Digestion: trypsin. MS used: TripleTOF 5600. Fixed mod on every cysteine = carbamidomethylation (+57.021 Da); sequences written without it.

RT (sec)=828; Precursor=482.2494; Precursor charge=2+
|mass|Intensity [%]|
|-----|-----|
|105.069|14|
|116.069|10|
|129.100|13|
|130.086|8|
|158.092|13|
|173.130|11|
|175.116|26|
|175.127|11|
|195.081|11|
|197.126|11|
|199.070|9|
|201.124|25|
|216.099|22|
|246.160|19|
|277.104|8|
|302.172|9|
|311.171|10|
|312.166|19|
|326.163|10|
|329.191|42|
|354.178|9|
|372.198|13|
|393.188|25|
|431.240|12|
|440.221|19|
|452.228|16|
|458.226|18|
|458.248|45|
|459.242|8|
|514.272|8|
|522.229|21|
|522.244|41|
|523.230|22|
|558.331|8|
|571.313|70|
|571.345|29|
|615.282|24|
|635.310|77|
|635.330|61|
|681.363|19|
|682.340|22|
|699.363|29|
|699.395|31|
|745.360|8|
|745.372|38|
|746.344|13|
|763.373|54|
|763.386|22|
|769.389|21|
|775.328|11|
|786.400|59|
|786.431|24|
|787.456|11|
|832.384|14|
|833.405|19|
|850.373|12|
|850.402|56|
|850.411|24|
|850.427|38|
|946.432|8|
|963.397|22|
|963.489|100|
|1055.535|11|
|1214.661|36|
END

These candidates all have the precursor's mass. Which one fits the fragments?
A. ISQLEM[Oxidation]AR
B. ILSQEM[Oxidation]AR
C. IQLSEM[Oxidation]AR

Candidate A: ISQLEM[Oxidation]AR. How many b and y ions does each candidate match? 9 for A, 6 for B and 6 for C.

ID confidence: 99%
Fragment annotation:
- y1, 175.116
- y2, 246.160
- y3, 393.188
- y4, 522.229
- y5, 635.310
- y6, 763.373
- y7, 850.411
- b2, 201.124
- b5, 571.313
- y1-NH3, 158.092
- y3-CH4SO, 329.191
- y6-H2O, 745.372
- y6-NH3, 746.344
- y7-H2O, 832.384
- b3-H2O, 311.171
- a2, 173.130
- precursor, 963.489
- int(SQLE), 458.226